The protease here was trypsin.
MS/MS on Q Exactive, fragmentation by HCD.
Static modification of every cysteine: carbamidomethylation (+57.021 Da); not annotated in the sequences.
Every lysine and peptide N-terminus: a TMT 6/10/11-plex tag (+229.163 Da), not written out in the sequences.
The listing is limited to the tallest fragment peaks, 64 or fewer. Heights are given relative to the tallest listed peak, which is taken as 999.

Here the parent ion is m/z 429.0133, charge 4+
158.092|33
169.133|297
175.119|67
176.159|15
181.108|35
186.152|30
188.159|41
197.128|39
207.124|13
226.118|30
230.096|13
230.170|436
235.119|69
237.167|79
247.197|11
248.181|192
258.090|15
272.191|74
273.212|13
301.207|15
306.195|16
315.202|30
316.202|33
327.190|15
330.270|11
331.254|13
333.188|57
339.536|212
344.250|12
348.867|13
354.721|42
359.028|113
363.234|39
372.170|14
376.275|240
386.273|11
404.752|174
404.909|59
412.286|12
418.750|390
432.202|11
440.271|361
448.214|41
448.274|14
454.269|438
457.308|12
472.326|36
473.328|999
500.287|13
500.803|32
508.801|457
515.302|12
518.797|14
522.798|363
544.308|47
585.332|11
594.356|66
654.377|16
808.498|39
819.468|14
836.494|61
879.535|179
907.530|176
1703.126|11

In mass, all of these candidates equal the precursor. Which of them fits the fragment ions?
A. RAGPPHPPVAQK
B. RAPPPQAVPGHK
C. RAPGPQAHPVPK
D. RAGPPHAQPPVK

Choice C (RAPGPQAHPVPK). How many b and y ions does each candidate match? 5 for A, 3 for B, 13 for C and 7 for D.

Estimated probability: 0.99
Peaks accounted for: 169.13 (internal-PV-CO), 197.13 (internal-PV), 207.12 (internal-HP-CO), 226.12 (internal-PQ), 230.17 (intact tag), 235.12 (internal-HP), 237.17 (y2++), 306.20 (b4++), 348.87 (b8+++), 354.72 (b5++), 376.28 (y1), 386.27 (b1), 418.75 (b6++), 454.27 (b7++), 457.31 (b2), 473.33 (y2), 522.80 (b8++), 594.36 (b4-NH3), 808.50 (a6), 819.47 (b6-NH3), 836.49 (b6), 879.54 (a7), 907.53 (b7)